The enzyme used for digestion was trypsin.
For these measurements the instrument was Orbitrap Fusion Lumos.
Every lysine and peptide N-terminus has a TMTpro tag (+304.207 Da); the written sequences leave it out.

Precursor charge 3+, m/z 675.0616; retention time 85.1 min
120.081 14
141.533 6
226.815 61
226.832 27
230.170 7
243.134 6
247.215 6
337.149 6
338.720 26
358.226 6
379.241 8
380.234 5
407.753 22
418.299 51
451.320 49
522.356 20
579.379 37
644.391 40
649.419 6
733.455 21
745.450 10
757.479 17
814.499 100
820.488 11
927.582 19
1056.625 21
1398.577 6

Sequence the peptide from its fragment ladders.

Precursor m/z 675.0616, charge 3+, neutral mass 2022.163 Da.

The y ladder begins at 19.018 (water plus a proton) and is read from the C-terminus:
y1 451.320: +432.302 = K(+304.21)
y2 522.356: +71.036 = A
y3 579.379: +57.023 = G
y5 733.455: +154.076 = a gap, perhaps G + P
y6 820.488: +87.033 = S
Delta mass, final y ion to intact peptide (MH+): 1202.68 = an unassigned stretch

b ions, from the N-terminus, starting at a proton (1.007):
b1 418.299: +417.292 = L/I with the terminal +304.21
b3 644.391: +226.092 = a gap, perhaps E + P
b4 757.479: +113.088 = L/I
b5 814.499: +57.020 = G
b6 927.582: +113.083 = L/I
b7 1056.625: +129.043 = E

Given the precursor mass, the b ion at 1056.625 and the y ion at 820.488 break bonds that are 147.06 apart: F

So far the sequence reads L<gap 226.092>LGLEFS<gap 154.076>GAK, with masses in place of the unread parts. L stands for leucine or isoleucine, which have the same mass.

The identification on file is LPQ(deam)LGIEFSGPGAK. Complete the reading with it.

226.092 Da is PQ(deam), whose residues add up to 226.095.
154.076 Da is GP, whose residues add up to 154.074.
Its calculated mass is 2022.165 Da, and the precursor gives 2022.163.

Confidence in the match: 95%
Peak labels:
451.32  y(1)+
522.36  y(2)+
579.38  y(3)+
338.72  y(4)++
733.46  y(5)+
820.49  y(6)+
418.30  b(1)+
644.39  b(3)+
757.48  b(4)+
814.50  b(5)+
927.58  b(6)+
1056.63  b(7)+
243.13  Q(deam)L internal
120.08  F immonium